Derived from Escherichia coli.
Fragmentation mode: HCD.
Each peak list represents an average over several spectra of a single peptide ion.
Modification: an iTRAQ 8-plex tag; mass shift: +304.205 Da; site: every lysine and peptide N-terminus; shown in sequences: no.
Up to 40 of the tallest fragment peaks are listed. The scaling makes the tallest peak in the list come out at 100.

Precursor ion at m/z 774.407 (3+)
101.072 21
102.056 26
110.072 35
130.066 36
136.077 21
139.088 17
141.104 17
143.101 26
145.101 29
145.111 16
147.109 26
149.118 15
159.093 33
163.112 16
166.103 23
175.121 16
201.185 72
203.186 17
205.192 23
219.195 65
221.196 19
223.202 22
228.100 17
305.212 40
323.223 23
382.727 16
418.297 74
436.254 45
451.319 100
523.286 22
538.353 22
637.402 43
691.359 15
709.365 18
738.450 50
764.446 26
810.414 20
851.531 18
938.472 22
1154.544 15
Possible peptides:
  MSWTQSETGSAITWK, probability 0.99
Calculated monoisotopic mass: 2320.1983 Da
Intensity explained: 41%
Bond coverage: 10 of 14
Protein match: Iron-sulfur cluster assembly protein SufB (sufB, P77522)
Species: Escherichia coli
Residues whose order the peaks leave open: S6-E7, T8-A11
Peak identities:
mz,ion
451.319,y1
637.402,y2
738.450,y3
851.531,y4
436.254,b1
523.286,b2
709.365,b3
810.414,b4
938.472,b5
1154.544,b7
691.359,b3-H2O
101.072,immonium Q
102.056,immonium E
159.093,immonium W
305.212,cleaved tag